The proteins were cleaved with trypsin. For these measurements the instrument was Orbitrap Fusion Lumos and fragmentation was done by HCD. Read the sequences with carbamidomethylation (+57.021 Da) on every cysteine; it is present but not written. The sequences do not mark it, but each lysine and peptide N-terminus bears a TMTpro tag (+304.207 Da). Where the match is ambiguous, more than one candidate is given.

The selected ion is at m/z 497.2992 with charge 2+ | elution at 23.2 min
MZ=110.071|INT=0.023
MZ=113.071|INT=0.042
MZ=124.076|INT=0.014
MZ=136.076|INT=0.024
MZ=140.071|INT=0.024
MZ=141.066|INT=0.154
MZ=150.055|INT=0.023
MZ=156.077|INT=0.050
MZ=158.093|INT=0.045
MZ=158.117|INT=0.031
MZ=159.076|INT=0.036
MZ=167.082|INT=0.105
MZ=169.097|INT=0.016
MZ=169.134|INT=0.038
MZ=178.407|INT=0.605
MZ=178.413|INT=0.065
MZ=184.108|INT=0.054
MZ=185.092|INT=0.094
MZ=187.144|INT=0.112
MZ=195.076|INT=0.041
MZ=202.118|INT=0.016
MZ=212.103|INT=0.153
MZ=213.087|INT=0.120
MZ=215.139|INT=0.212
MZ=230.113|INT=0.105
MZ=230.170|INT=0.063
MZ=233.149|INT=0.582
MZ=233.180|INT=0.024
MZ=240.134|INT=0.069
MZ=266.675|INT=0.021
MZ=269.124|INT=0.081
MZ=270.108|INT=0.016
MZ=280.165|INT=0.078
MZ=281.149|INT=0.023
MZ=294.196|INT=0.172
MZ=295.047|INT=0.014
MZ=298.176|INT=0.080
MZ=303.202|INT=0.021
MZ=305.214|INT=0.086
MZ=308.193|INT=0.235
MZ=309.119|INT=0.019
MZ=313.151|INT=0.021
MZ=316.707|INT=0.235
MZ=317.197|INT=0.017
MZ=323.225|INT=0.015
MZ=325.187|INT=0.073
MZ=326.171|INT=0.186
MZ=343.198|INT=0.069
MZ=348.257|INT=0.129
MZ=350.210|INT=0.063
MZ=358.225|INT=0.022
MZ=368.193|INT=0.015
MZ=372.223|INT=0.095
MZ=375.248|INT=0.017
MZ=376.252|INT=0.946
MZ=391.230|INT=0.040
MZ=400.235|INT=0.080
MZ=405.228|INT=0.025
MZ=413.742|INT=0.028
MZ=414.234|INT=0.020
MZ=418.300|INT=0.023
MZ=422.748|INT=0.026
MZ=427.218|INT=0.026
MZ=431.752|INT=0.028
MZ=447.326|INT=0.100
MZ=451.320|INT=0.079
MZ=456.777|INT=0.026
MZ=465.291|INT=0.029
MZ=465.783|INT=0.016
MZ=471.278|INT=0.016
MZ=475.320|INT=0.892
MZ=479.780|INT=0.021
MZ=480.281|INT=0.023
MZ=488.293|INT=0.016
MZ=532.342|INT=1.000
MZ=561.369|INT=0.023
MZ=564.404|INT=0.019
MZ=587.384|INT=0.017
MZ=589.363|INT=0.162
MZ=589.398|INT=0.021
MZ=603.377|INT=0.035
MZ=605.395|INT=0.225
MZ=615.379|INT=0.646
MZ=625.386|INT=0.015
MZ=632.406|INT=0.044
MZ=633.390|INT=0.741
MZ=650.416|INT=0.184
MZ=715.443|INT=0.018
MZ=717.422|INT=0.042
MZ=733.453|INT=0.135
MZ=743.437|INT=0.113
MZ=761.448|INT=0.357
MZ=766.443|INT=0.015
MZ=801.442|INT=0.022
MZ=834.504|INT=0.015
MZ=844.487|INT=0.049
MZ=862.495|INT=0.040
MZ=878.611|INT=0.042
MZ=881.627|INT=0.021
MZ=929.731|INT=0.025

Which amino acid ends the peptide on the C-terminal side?
Leucine or isoleucine, i.e. L/I.

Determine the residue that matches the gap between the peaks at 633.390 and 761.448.
The spacing comes out at 128.058. That corresponds to glutamine (Q), residue mass 128.059.

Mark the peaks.
| m/z | ion |
|---|---|
| 233.149 | y2 |
| 376.252 | b1 |
| 475.320 | b2 |
| 532.342 | b3 |
| 633.390 | b4 |
| 761.448 | b5 |
| 862.495 | b6 |
| 215.139 | y2-H2O |
| 343.198 | y3-H2O |
| 615.379 | b4-H2O |
| 743.437 | b5-H2O |
| 844.487 | b6-H2O |
| 348.257 | a1 |
| 447.326 | a2 |
| 605.395 | a4 |
| 733.453 | a5 |
| 834.504 | a6 |
| 488.293 | precursor-H2O^2 |
| 141.066 | int. GT-H2O |
| 159.076 | int. GT |
| 202.118 | int. TQ-CO |
| 212.103 | int. TQ-H2O |
| 230.113 | int. TQ |
| 305.214 | cleaved tag |

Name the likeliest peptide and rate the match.
AVGTQTL
ID confidence: very strong

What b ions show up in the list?
b1, b2, b3, b4, b5 and b6.

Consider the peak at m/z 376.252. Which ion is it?
The ion observed at m/z 376.252 is b1. It represents the first residue (A), charge 1+.